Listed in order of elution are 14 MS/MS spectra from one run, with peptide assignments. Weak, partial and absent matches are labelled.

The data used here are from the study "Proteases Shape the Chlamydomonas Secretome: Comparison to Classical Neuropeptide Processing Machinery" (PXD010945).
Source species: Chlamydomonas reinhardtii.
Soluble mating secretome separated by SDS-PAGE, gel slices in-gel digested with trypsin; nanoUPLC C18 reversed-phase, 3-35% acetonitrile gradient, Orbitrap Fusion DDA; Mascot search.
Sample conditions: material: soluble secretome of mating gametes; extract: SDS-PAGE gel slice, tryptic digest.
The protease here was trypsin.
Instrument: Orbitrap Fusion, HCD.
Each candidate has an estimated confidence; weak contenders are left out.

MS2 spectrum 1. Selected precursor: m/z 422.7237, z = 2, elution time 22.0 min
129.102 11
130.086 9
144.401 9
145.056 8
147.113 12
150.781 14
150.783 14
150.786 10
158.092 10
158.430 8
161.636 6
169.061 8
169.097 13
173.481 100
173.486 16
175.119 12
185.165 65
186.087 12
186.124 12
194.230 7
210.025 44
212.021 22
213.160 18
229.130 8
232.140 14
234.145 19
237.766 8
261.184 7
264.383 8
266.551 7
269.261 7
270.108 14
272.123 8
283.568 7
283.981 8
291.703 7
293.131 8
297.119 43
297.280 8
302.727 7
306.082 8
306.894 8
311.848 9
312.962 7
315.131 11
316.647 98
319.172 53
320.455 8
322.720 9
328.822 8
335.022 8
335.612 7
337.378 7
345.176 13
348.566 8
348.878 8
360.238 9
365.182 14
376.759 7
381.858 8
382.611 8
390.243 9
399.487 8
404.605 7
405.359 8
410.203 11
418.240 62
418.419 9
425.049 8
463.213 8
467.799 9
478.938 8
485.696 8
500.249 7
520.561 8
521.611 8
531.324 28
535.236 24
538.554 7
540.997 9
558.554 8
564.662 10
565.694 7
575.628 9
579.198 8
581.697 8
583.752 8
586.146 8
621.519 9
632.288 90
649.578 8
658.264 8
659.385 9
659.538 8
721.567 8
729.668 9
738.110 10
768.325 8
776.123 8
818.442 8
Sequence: LVPGDESK, probability 50%
Fragment annotation: 129.10 [y1-H2O], 130.09 [y1-NH3], 147.11 [y1], 185.17 [a2], 213.16 [b2], 234.15 [y2], 270.11 [internal PGD], 316.65 [y6++], 345.18 [y3-H2O], 535.24 [y5], 632.29 [y6]
Probably co-isolated: EGQLVSGR (2+, m/z 423.23): 175.12 [y1], 232.14 [y2], 315.13 [b3], 319.17 [y3], 418.24 [y4], 531.32 [y5], 659.39 [y6]

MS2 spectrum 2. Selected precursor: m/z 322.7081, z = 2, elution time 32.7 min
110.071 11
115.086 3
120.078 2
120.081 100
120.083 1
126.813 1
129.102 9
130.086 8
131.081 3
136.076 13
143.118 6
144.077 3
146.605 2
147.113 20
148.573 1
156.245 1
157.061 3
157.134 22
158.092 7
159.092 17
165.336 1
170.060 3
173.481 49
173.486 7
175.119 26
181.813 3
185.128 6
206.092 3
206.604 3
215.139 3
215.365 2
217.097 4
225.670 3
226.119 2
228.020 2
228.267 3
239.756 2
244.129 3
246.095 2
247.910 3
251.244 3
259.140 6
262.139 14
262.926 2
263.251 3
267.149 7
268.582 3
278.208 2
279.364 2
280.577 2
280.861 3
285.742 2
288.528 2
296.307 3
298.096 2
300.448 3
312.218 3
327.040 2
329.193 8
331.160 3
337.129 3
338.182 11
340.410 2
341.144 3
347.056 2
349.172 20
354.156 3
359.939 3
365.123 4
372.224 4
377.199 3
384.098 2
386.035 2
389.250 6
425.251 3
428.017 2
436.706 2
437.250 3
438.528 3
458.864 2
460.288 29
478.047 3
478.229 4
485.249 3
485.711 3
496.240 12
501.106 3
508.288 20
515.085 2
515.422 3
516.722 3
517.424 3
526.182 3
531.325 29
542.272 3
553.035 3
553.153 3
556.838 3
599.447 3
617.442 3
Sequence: unknown

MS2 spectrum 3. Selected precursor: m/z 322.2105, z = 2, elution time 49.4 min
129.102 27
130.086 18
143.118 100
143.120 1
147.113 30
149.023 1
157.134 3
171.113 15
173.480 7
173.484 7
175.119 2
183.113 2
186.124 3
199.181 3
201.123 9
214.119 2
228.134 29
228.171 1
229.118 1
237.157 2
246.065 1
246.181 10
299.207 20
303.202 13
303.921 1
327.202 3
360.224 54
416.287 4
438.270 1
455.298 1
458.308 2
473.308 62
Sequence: GLLGGVK, probability 90%
Fragment annotation: 129.10 [y1-H2O], 130.09 [y1-NH3], 143.12 [a2], 147.11 [y1], 171.11 [b2], 214.12 [internal GGV], 228.13 [internal LGG], 228.17 [y2-H2O], 237.16 [y5++], 246.18 [y2], 303.20 [y3], 327.20 [internal LGGV], 360.22 [y4], 473.31 [y5]

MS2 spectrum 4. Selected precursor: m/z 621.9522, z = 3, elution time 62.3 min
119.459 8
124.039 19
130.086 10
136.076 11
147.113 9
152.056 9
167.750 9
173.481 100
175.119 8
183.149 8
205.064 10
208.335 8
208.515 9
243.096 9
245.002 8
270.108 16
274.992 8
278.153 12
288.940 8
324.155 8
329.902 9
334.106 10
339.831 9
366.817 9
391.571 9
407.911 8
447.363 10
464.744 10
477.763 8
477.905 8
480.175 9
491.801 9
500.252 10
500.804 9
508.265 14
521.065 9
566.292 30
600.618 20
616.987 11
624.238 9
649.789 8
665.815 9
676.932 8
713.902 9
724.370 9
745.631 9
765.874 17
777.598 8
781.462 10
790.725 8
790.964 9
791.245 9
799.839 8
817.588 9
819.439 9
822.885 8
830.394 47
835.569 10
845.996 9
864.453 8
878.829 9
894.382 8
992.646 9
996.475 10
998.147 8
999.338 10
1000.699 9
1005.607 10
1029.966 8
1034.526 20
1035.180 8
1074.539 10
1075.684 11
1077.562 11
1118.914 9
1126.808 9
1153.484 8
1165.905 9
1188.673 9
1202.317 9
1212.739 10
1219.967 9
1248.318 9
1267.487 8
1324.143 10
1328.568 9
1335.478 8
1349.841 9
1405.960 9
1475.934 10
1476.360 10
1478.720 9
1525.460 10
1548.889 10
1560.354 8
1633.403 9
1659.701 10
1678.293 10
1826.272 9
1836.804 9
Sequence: GM[Oxidation]ESIC[Carbamidomethyl]LDREELHMK, probability 70%
Fragment annotation: 130.09 [y1-NH3], 147.11 [y1], 205.06 [b2], 270.11 [b3-CH4SO], 278.15 [y2], 334.11 [b3], 600.62 [parent-CH4SO+++], 665.82 [y10++], 765.87 [y12++], 830.39 [y13++]

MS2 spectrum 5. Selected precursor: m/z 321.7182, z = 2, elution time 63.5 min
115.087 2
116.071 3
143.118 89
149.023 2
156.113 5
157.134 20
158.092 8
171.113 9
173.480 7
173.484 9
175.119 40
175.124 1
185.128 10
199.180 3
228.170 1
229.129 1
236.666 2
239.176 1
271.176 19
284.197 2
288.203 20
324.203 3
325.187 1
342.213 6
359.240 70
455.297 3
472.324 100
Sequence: unknown

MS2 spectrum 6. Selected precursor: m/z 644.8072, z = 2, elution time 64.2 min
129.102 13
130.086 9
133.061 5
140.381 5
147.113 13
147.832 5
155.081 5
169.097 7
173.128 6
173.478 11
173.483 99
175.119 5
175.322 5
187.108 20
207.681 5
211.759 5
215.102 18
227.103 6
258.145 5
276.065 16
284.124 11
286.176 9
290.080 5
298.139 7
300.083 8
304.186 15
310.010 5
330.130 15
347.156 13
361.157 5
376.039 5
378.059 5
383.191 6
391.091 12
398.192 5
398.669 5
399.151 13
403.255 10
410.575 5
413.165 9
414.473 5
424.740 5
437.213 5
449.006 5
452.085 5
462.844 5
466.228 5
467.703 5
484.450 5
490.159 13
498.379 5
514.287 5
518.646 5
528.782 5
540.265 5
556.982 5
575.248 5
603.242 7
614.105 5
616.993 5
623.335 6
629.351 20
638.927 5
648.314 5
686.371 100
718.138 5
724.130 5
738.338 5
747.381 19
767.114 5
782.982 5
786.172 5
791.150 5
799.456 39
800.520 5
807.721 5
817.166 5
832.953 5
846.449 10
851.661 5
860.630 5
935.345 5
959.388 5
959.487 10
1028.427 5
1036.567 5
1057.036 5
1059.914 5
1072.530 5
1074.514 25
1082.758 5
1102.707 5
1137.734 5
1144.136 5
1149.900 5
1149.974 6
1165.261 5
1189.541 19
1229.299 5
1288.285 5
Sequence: no reliable match

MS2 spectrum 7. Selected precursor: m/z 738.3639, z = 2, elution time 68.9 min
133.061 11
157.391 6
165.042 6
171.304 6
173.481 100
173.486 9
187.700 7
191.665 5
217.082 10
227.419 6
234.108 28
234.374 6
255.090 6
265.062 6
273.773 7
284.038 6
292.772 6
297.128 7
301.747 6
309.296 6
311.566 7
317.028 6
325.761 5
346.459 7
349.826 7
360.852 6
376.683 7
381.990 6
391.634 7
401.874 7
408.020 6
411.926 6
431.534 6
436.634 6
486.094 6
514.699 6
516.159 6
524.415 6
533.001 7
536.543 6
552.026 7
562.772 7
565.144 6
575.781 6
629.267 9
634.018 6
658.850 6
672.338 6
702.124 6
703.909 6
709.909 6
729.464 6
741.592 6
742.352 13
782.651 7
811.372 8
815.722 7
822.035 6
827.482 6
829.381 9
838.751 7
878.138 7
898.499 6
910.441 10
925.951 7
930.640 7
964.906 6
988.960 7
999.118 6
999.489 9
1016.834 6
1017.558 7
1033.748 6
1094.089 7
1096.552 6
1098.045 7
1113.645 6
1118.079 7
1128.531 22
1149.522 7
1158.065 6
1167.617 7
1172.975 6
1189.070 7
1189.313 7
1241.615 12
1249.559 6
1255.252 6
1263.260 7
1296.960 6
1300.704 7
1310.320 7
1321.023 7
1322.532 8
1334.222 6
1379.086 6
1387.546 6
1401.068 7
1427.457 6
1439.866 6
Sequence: none found

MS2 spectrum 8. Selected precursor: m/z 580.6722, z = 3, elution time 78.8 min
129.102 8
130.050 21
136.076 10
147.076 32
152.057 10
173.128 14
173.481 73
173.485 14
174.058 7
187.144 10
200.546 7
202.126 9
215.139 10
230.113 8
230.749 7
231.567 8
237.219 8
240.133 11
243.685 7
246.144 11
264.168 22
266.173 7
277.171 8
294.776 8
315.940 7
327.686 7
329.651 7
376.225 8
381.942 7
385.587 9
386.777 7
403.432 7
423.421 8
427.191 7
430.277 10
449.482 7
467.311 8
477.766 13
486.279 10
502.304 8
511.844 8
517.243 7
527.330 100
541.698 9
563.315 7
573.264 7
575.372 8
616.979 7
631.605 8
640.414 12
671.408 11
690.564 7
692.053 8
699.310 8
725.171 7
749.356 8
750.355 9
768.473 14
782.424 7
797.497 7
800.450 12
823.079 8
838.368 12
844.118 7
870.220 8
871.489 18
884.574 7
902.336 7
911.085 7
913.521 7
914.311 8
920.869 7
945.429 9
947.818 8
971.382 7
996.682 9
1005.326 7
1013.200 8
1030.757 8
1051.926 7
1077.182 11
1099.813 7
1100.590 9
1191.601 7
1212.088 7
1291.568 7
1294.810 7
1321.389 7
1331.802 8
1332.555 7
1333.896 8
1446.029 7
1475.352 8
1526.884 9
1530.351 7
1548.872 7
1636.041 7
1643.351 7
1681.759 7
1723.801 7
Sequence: unidentified

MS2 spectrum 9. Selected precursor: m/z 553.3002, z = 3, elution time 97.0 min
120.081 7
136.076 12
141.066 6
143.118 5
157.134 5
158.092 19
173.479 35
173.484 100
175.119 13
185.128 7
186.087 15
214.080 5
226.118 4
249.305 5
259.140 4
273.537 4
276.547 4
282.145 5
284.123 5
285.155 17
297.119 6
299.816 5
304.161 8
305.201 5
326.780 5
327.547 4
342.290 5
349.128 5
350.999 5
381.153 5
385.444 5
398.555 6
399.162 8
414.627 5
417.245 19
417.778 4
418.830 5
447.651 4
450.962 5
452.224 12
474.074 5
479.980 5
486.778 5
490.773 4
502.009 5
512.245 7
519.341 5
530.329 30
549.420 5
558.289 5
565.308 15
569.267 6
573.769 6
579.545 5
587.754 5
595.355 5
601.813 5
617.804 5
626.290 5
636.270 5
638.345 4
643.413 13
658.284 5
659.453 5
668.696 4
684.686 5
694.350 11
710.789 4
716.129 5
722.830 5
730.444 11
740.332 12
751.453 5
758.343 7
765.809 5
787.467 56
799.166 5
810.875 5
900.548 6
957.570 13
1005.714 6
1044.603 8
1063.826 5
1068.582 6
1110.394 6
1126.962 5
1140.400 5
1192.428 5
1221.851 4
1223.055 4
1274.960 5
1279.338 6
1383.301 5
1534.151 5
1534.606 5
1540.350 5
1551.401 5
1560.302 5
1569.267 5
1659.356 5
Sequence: no peptide assigned

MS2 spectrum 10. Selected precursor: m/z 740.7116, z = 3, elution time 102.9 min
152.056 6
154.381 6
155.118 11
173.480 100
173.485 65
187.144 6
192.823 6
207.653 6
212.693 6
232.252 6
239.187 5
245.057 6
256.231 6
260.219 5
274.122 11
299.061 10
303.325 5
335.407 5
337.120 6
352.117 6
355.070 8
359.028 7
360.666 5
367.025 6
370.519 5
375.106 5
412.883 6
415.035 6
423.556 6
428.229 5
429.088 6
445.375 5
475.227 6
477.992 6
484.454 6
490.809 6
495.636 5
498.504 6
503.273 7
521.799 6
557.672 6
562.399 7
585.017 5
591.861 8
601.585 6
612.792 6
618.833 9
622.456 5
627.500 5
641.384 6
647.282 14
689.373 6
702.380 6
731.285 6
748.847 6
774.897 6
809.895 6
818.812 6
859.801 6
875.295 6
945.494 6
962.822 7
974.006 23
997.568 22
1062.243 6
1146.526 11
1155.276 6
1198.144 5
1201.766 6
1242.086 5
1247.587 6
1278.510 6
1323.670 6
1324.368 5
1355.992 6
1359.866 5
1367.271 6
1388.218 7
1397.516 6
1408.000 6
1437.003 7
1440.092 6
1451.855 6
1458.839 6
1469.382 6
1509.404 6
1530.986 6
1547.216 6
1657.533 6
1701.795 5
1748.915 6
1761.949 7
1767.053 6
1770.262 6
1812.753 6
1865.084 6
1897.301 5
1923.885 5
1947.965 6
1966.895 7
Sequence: no peptide assigned

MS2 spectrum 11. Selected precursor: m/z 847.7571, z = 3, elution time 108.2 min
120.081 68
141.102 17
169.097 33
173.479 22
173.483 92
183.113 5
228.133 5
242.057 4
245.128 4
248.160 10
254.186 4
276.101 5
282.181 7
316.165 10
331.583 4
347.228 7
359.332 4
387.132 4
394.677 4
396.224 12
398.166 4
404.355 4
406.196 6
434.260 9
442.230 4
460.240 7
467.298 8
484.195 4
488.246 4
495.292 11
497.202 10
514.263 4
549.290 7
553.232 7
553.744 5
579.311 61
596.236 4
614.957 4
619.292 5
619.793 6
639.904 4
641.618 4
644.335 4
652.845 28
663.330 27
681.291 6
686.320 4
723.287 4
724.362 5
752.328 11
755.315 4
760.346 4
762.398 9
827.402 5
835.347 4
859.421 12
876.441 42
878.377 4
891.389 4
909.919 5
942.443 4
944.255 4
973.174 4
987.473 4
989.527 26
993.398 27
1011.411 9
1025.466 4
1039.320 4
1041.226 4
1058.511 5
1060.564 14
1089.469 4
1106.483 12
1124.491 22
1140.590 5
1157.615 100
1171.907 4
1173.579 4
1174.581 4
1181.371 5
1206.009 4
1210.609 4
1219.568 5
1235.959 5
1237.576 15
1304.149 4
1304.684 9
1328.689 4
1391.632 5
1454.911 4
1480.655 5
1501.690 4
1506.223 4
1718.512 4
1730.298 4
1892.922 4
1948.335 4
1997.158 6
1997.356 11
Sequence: none found
Part of the spectrum fits: LYEM[Oxidation]QANGSLLFPAINVNDSVTK (3+, m/z 847.43): 248.16 [y2], 347.23 [y3], 406.20 [b3], 434.26 [y4], 549.29 [y5], 553.23 [b4], 663.33 [y6], 681.29 [b5], 752.33 [b6], 762.40 [y7], 876.44 [y8], 989.53 [y9], 1060.56 [y10], 1157.62 [y11], 1304.68 [y12]

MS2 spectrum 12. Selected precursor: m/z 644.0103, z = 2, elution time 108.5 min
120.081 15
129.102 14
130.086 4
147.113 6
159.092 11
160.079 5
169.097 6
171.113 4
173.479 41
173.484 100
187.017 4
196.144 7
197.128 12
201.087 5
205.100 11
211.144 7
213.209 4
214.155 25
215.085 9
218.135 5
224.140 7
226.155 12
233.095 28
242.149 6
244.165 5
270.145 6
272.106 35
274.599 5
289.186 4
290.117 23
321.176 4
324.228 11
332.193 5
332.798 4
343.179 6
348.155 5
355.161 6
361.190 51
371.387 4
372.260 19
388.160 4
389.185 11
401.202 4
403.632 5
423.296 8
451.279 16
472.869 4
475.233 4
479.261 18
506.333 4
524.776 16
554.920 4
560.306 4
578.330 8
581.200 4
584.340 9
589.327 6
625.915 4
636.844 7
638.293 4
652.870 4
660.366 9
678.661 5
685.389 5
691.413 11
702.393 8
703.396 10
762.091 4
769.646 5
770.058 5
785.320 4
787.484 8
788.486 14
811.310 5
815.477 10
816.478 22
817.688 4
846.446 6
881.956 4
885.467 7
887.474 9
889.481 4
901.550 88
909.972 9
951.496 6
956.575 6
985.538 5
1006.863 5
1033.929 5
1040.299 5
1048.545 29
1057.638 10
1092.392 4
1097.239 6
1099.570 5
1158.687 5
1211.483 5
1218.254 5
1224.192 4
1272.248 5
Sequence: unknown
Part of the spectrum fits: DRLIFGLPATWAATQAAK (3+, m/z 644.02): 147.11 [y1], 289.19 [y3], 589.33 [y6], 660.37 [y7], 702.39 [b6], 815.48 [b7], 846.45 [y8]

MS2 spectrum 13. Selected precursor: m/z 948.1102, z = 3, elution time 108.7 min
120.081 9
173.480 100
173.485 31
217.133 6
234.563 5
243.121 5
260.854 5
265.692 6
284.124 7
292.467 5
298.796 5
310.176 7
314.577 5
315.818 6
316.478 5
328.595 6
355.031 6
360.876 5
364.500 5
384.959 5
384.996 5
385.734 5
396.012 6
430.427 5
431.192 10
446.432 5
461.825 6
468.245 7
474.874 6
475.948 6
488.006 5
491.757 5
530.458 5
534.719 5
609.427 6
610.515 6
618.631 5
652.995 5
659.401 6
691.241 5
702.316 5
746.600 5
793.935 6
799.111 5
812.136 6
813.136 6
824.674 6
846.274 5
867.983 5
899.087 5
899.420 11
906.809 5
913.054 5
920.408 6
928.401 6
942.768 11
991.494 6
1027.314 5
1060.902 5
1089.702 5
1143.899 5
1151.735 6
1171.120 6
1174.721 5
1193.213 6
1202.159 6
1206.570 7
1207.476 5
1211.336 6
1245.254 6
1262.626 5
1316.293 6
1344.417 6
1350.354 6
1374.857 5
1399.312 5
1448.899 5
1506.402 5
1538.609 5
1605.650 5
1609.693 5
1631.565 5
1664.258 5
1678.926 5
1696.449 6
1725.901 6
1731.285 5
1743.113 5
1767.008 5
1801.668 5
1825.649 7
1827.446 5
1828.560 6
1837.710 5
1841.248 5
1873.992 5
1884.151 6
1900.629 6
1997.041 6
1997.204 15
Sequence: FPADPDQTVDVANHSWANYFVSAYK, probability 60%
Fragment annotation: 120.08 [immonium F], 217.13 [a2], 310.18 [y2], 431.19 [b4], 468.25 [y4], 899.09 [y24+++], 899.42 [y24+++ M+1], 991.49 [y8], 1206.57 [y21++]

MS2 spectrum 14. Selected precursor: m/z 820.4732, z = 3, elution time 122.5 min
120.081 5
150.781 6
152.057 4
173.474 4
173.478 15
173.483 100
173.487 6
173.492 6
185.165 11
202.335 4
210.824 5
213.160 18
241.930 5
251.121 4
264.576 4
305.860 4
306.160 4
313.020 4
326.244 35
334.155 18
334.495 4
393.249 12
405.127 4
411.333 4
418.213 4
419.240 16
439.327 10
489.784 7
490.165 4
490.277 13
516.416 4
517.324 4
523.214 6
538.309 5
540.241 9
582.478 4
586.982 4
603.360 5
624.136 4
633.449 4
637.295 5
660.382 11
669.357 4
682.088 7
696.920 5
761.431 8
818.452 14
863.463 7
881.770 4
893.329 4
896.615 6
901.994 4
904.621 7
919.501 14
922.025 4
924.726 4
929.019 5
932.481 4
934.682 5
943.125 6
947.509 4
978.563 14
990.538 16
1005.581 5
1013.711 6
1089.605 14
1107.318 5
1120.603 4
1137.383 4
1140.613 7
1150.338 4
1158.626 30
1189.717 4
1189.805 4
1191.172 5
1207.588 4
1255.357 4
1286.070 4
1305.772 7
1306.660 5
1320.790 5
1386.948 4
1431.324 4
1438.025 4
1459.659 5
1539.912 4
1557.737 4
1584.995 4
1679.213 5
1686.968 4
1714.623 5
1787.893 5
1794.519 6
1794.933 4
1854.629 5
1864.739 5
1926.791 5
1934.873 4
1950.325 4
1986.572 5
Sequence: no confident match